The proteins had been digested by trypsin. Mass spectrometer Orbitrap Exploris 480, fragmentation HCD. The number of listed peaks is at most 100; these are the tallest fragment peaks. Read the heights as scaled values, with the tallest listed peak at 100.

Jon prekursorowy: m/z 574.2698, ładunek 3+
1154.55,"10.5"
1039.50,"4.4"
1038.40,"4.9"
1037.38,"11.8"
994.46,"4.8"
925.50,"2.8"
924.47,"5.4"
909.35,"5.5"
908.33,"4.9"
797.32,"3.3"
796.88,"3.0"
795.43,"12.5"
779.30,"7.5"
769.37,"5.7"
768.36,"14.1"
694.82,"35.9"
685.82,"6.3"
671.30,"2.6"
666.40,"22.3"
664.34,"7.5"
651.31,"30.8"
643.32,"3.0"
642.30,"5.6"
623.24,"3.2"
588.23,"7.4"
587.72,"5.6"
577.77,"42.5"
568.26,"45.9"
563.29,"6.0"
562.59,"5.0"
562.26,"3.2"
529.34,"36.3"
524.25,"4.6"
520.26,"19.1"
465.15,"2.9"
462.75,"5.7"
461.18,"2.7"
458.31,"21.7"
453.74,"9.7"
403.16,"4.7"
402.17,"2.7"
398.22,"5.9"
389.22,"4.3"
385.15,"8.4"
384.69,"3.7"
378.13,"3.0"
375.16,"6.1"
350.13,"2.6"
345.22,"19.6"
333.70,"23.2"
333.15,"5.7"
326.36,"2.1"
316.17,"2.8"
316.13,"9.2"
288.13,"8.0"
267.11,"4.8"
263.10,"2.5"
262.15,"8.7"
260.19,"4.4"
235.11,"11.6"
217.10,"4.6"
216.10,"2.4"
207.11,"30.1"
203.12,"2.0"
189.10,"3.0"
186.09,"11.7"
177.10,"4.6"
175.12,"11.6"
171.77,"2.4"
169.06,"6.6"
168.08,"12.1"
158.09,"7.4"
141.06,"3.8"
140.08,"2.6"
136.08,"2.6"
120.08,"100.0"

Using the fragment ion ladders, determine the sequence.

Neutral mass 1719.788 Da (precursor m/z 574.2698, 3+).

y ladder, read from the C-terminal end, beginning with water plus a proton (19.018):
y1 175.12: +156.10 = R
y3 345.22: +170.10 = a gap consistent with A + V, or G + L/I
y4 458.31: +113.09 = L/I
y5 529.34: +71.03 = A
y6 666.40: +137.06 = H
y7 795.43: +129.03 = E
y8 924.47: +129.04 = E
y9 1039.50: +115.03 = D
y10 1154.55: +115.05 = D
Gap between the last y ion and the whole peptide (MH+): 566.24 = an unread stretch

b-ion series, N-terminus onward, starting at 1.007 (a proton):
b2 186.09: +185.08 = a gap consistent with A + N, or G + Q
b3 333.15: +147.06 = F
b ion 797.32: +464.17 = an unread stretch

Across the two ladders, b 333.15 to the complement of y 1154.55: 234.10 = a gap consistent with A + Y, or F + S, or H + P

Result: <gap 185.08>F<gap 234.10>DDEEHAL<gap 170.10>R, incomplete where a mass is shown. Each L may be isoleucine.

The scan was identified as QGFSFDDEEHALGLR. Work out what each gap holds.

185.08 Da is QG, whose residues add up to 185.080.
234.10 Da is SF, whose residues add up to 234.100.
170.10 Da is GL, whose residues add up to 170.106.
Its calculated mass is 1719.785 Da, and the precursor gives 1719.788.

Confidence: 99%
Ions assigned: F immonium at 120.08, a2 at 158.09, b2-H2O at 168.08, b2-NH3 at 169.06, y1 at 175.12, b2 at 186.09, FS-CO internal at 207.11, FS-H2O internal at 217.10, FS internal at 235.11, EH internal at 267.11, b3-NH3 at 316.13, b3 at 333.15, y6 2+ at 333.70, y3 at 345.22, SFD internal at 350.13, FDD internal at 378.13, y7-H2O 2+ at 389.22, y7 2+ at 398.22, b4-H2O at 402.17, b4-NH3 at 403.16, y8-H2O 2+ at 453.74, y4 at 458.31, y8 2+ at 462.75, y9 2+ at 520.26, y5 at 529.34, parent-H2O 3+ at 568.26, y10 2+ at 577.77, b10-H2O 2+ at 587.72, b10-H2O 2+ isotope at 588.23, b11-H2O 2+ at 623.24, y11-H2O 2+ at 642.30, y11 2+ at 651.31, y6 at 666.40, y12-H2O 2+ at 685.82, y12 2+ at 694.82, y13 2+ at 768.36, b7-H2O at 779.30, y7 at 795.43, y14 2+ at 796.88, b7 at 797.32, b8-H2O at 908.33, y8 at 924.47, b9-H2O at 1037.38, y9 at 1039.50, y10 at 1154.55